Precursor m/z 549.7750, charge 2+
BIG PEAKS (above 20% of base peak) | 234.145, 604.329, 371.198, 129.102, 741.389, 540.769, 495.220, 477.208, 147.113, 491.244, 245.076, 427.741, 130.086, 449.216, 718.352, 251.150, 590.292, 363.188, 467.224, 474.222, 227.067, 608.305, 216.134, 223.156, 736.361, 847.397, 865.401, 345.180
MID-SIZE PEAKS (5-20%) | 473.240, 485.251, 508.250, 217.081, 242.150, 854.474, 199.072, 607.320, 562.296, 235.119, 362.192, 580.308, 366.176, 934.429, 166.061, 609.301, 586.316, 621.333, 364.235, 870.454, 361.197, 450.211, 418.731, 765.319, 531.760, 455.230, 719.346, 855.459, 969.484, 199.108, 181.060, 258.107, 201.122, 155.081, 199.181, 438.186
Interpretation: EDLHIQESK
Estimated probability: 0.99
Competing matches: none
Elemental formula: C46H75N13O18
Explained intensity: 87%
Bond coverage: 8 of 8
Species: Homo sapiens
Termini: one end was not made by the enzyme
Fragment assignments: 129.102 y1-H2O, 130.086 y1-NH3, 147.113 y1, 216.134 y2-H2O, 217.081 a2, 223.156 int. LH-CO, 227.067 b2-H2O, 234.145 y2, 242.150 int. IQ, 245.076 b2, 251.150 int. LH, 258.107 int. QE, 345.180 y3-H2O, 362.192 y6-H2O++, 363.188 y3, 364.235 int. LHI, 366.176 int. DLH, 371.198 y6++, 418.731 y7-H2O++, 427.741 y7++, 467.224 a4, 473.240 y4-H2O, 474.222 y4-NH3, 477.208 b4-H2O, 485.251 y8++, 491.244 y4, 495.220 b4, 508.250 int. HIQE, 540.769 precursor-H2O++, 580.308 a5, 586.316 y5-H2O, 590.292 b5-H2O, 604.329 y5, 608.305 b5, 718.352 b6-H2O, 736.361 b6, 741.389 y6, 847.397 b7-H2O, 854.474 y7, 865.401 b7, 934.429 b8-H2O

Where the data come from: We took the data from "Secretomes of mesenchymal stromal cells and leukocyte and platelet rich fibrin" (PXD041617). Origin (species): Homo sapiens. Conditions of this sample: material: L-PRF conditioned medium; extract: conditioned medium, 3 kDa ultrafiltration. Protein digestion was performed with trypsin. Mass spectrometer LTQ Orbitrap Elite, fragmentation HCD.